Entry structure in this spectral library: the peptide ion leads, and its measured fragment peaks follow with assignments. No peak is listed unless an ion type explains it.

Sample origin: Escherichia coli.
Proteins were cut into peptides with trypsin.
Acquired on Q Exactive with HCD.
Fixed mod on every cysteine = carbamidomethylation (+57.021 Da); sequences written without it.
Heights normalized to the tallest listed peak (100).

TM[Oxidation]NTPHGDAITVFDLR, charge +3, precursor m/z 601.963
157.133	15	int(AI-CO)
158.092	6	y1-NH3
167.092	9	int(HG-CO)
173.128	13	int(TV-CO)
175.119	23	y1
185.092	8	b2-CH4SO
185.128	6	int(AI)
187.143	3	int(IT-CO)
195.089	4	int(HG)
197.128	2	int(IT-H2O)
201.123	10	int(TV)
207.125	4	int(PH-CO)
215.138	4	int(IT)
216.097	3	int(NT)
235.119	11	int(PH)
249.090	11	b2
271.176	7	y2-NH3
288.203	100	y2
299.136	3	b3-CH4SO
310.114	3	int(HGD)
363.135	4	b3
386.204	3	y3-NH3
403.230	6	y3
407.166	6	int(PHGD)
435.673	4	b8^2
471.191	6	b9^2
478.204	5	int(PHGDA)
533.273	3	y4-NH3
550.298	21	y4
591.286	3	int(PHGDAI)
649.368	15	y5
670.854	3	y12^2
750.414	31	y6
863.503	5	y7
870.343	3	b8
877.377	2	b9-CH4SO
934.536	7	y8
941.378	6	b9
1049.572	3	y9
1054.463	2	b10
1106.585	13	y10
Certainty: very high

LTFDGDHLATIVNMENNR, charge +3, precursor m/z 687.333
158.092	20	y1-NH3
175.119	62	y1
187.144	65	a2
197.128	26	b2-H2O
215.139	52	b2
289.162	11	y2
310.113	14	int(GDH)
344.199	11	b3-H2O
386.176	10	y3-NH3
403.204	34	y3
425.143	10	int(DGDH)
532.247	43	y4
663.286	41	y5
758.342	10	a7
760.300	21	y6-NH3
777.330	100	y6
786.340	18	b7
859.365	10	y7-NH3
876.398	55	y7
899.420	14	b8
923.431	10	y16^2
970.461	21	b9
989.480	16	y8
1053.498	38	b10-H2O
1071.510	27	b10
1090.532	27	y9
1144.544	10	y10-NH3
1161.564	40	y10
1166.580	10	b11-H2O
1274.654	17	y11
Certainty: very high